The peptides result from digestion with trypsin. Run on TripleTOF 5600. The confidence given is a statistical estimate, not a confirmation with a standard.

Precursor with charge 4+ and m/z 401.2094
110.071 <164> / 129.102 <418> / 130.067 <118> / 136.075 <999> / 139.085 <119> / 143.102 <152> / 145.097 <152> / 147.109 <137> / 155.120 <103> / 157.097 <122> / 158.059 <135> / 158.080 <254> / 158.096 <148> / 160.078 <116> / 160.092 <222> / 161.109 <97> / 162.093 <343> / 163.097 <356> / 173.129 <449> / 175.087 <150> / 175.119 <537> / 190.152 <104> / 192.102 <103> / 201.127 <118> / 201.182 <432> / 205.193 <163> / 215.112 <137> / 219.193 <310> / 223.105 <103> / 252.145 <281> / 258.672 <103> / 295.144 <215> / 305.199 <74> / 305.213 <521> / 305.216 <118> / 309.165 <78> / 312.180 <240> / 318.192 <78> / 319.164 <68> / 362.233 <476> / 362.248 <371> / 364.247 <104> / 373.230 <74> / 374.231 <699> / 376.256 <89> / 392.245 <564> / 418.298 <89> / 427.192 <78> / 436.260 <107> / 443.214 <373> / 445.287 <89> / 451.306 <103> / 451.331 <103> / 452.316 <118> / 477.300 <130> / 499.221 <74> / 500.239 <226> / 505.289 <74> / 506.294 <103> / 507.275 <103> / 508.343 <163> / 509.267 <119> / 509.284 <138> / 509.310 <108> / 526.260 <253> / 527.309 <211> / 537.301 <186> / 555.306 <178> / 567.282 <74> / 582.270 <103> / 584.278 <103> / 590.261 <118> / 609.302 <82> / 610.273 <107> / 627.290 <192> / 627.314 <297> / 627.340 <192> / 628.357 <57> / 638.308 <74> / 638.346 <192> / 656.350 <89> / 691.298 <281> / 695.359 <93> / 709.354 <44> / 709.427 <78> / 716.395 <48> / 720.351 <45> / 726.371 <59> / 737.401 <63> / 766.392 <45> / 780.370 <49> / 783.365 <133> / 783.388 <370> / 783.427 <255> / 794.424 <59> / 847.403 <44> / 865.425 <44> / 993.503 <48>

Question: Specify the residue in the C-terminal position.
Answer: Arginine, R.

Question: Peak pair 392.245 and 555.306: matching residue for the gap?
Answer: For a gap of 163.061, the match is tyrosine (Y), with residue mass 163.063.

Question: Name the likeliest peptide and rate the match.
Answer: [iTRAQ8plex]-SYTVGVTM[Oxidation]MHR [fairly confident]

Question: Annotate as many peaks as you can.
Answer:
ion	m/z
immonium H	110.07
immonium Y	136.08
y1+	175.12
tag ion	305.21
y2+	312.18
a1+	364.25
b1+	392.25
y3+	443.21
y4-CH4SO+	526.26
a2+	527.31
b2-H2O+	537.30
b2+	555.31
y4+	590.26
a3+	628.36
b3-H2O+	638.35
b3+	656.35
y5+	691.30
y6-CH4SO+	726.37
b4-H2O+	737.40
y7-CH4SO+	783.39
b5-H2O+	794.42
y7+	847.40

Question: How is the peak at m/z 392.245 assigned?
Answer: At m/z 392.245 the ion is b1+, which denotes the first residue (S), charge 1+.

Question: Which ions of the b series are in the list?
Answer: b1, b2 and b3.